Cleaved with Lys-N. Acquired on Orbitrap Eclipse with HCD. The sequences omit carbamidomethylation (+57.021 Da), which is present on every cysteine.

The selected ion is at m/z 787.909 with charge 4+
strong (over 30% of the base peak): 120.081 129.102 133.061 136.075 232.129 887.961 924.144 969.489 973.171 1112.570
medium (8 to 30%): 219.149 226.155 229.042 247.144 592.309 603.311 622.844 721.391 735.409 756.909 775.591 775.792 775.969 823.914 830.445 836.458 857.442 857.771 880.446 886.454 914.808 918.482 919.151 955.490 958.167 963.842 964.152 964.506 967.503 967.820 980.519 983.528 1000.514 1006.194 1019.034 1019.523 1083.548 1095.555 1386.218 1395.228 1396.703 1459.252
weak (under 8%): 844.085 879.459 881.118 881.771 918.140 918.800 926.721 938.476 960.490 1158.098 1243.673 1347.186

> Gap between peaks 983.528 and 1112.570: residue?
The distance between the peaks is 129.042, which fits the residue mass of glutamate (E), 129.043.

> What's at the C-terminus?
N, asparagine.

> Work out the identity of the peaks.
133.061 (y1) | 232.129 (y2) | 735.409 (y6) | 836.458 (y7) | 983.528 (y8) | 1112.570 (y9) | 226.155 (b2) | 603.311 (b5) | 1243.673 (b11) | 721.391 (b13++) | 756.909 (b14++) | 830.445 (b15++) | 887.961 (b16++) | 592.309 (b16+++) | 969.489 (b17++) | 1019.034 (b18++) | 1083.548 (b19++) | 857.442 (b22+++) | 886.454 (b23+++) | 924.144 (b24+++) | 1459.252 (b25++) | 973.171 (b25+++) | 1006.194 (b26+++) | 1095.555 (y9-NH3) | 879.459 (b16-NH3++) | 960.490 (b17-H2O++) | 219.149 (internal FV-CO) | 247.144 (internal FV) | 120.081 (Imm-F) | 136.075 (Imm-Y) | 857.771 (b22+++ M+1)

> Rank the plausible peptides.
KPYVDGKGRELPTAFDYVEFTRSLFVN
Estimated confidence: 99%

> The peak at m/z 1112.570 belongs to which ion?
The peak at m/z 1112.570 is assigned to y9, which represents the last 9 residues (EFTRSLFVN), charge 1+.